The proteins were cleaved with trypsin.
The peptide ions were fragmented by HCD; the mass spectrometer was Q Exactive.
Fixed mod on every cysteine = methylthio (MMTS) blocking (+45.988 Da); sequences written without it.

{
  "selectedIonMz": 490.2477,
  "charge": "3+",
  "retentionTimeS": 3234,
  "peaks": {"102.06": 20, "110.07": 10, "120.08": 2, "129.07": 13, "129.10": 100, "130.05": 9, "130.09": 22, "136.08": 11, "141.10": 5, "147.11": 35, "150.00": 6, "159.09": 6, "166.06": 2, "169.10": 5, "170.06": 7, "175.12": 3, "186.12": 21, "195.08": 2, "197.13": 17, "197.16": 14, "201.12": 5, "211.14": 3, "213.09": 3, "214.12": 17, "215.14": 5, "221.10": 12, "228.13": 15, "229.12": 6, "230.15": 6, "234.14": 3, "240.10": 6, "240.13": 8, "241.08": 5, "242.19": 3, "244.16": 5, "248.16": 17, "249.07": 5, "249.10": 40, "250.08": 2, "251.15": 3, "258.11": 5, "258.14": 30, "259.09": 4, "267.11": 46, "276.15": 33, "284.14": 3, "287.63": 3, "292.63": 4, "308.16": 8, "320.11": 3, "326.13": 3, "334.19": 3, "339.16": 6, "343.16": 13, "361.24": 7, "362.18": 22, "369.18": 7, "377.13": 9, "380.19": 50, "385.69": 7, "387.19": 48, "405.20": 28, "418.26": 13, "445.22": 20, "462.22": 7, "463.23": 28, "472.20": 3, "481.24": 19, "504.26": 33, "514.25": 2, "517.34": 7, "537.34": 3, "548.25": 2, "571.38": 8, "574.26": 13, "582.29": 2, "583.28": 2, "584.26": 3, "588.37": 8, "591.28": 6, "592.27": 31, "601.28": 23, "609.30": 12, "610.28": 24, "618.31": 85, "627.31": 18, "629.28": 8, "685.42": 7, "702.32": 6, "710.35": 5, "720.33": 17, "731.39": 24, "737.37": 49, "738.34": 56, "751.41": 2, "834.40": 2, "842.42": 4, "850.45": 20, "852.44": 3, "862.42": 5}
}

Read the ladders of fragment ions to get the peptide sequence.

Charge 3+ and m/z 490.2477 put the neutral mass of the precursor at 1467.721 Da.

Beginning at water plus a proton (19.018), read the y ions from the C-terminus:
y1 147.11: +128.09 = K
y2 276.15: +129.04 = E
y3 405.20: +129.05 = E
y4 504.26: +99.06 = V
y5 618.31: +114.05 = N
y6 731.39: +113.08 = L/I
Interval from the last y ion to the full peptide (MH+): 737.34 = unidentified residues

We read the b series from the N-terminus, starting from a proton (1.007):
b2 267.11: +266.10 = a gap that may be E + H (this step gives no order)
b3 380.19: +113.08 = L/I
b4 481.24: +101.05 = T
b5 610.28: +129.04 = E
b6 738.34: +128.06 = Q

These steps get as far as [gap 266.10]LTEQLNVEEK, leaving the gaps open. L is written for L/I.

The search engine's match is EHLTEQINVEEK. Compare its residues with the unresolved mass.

The gap of 266.10 is EH, calculated 266.102.
The whole peptide comes to 1467.721 Da, against 1467.721 measured.

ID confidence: 99%
Peak identities: [(102.06, "a1"), (110.07, "imm H"), (129.10, "y1-H2O"), (130.09, "y1-NH3"), (147.11, "y1"), (186.12, "NV-CO internal"), (197.13, "LT-H2O internal"), (201.12, "VE-CO internal"), (214.12, "NV internal"), (215.14, "LT internal"), (228.13, "IN internal"), (229.12, "VE internal"), (240.10, "EQ-H2O internal"), (241.08, "EE-H2O internal"), (249.10, "b2-H2O"), (251.15, "HL internal"), (258.11, "EQ internal"), (258.14, "y2-H2O"), (259.09, "EE internal"), (267.11, "b2"), (276.15, "y2"), (343.16, "NVE internal"), (362.18, "b3-H2O"), (380.19, "b3"), (387.19, "y3-H2O"), (405.20, "y3"), (463.23, "b4-H2O"), (472.20, "NVEE internal"), (481.24, "b4"), (504.26, "y4"), (582.29, "a5"), (592.27, "b5-H2O"), (601.28, "y5-NH3"), (610.28, "b5"), (618.31, "y5"), (710.35, "a6"), (720.33, "b6-H2O"), (731.39, "y6"), (738.34, "b6"), (834.40, "b7-NH3"), (842.42, "y7-NH3")]
Further peaks fit a co-eluting peptide: KICAVGITK (2+), giving b2 242.19, y2 248.16, y3 361.24, y4 418.26, b4 462.22, y5 517.34, y6 588.37, y7 737.37, y8 850.45